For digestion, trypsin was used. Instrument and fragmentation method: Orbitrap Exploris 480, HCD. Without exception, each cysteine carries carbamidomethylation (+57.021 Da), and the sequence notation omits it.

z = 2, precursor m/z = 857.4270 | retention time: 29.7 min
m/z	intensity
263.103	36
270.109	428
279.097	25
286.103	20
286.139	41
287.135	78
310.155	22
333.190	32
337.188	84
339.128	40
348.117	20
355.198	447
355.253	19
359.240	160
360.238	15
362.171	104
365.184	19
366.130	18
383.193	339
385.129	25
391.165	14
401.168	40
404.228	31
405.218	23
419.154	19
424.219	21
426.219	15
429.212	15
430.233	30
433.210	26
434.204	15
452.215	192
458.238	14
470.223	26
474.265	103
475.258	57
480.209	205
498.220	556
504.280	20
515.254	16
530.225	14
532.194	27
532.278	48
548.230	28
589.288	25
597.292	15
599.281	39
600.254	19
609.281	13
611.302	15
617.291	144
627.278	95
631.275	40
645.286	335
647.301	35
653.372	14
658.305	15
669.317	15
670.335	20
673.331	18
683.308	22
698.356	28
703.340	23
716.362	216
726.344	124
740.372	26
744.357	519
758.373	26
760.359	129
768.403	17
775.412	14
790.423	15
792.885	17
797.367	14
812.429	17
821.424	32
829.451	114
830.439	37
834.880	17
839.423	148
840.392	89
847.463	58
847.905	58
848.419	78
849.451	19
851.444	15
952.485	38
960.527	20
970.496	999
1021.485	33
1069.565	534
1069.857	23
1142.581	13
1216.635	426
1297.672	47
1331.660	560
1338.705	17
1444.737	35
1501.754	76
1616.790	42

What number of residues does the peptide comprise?
16 residues long.

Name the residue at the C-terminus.
Arginine (R).

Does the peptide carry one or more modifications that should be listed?
No, none to report.

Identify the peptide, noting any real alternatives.
- PDGIDFVIPGNDDAIR | 0.99

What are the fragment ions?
{"263.10": "internal DF", "270.11": "b3", "286.14": "internal DGI", "355.20": "a4", "359.24": "y3", "362.17": "internal DFV", "365.18": "b4-H2O", "383.19": "b4", "401.17": "internal DGID", "429.21": "y8++", "433.21": "internal GIDF", "470.22": "a5", "474.27": "y4", "475.26": "internal IDFV", "480.21": "b5-H2O", "498.22": "b5", "589.29": "y5", "617.29": "a6", "627.28": "b6-H2O", "645.29": "b6", "703.34": "y6", "716.36": "a7", "726.34": "b7-H2O", "744.36": "b7", "760.36": "y7", "839.42": "b8-H2O", "840.39": "y8-NH3", "848.42": "p-H2O++", "952.49": "y9-H2O", "970.50": "y9", "1069.57": "y10", "1216.64": "y11", "1331.66": "y12", "1444.74": "y13", "1501.75": "y14", "1616.79": "y15"}

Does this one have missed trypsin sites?
It has none.